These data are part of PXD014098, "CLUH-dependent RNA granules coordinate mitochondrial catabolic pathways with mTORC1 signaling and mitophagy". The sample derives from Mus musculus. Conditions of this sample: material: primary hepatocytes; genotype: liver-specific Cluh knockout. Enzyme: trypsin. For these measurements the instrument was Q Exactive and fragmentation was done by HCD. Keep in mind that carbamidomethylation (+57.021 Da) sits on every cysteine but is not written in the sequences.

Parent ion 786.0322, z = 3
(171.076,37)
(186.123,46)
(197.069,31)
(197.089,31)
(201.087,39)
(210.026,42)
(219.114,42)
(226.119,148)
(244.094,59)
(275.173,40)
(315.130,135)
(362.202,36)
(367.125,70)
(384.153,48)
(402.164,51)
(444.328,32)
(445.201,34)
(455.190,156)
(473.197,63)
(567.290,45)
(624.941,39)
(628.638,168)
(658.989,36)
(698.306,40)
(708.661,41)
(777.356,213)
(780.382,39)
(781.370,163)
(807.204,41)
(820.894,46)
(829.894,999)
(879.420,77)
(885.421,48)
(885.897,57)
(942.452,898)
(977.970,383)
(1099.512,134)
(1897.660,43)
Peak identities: {"y16^2+": 829.894, "y18^2+": 942.452, "y19^2+": 977.970, "b9-18": 777.356, "y15^2+": 781.370, "b6-18": 455.190, "internal PQ": 226.119, "internal AGGE": 315.130, "y22^2+": 1099.512, "y8": 879.420, "b6": 473.197, "internal GGE": 244.094, "b5": 402.164, "b5-18": 384.153, "y17-17^2+": 885.421, "y16-18^2+": 820.894, "y2": 275.173, "b8": 698.306, "internal EA": 201.087, "y3": 362.202}
Matches:
  SAGGEAPQPPGARGEDGSELMSQK [fairly high, 90%]
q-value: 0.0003 | From protein: Nuclear transcription factor, X-box binding-like 1 (Nfxl1, E9Q8I7) | Protein positions: 67-90 | Species: Mus musculus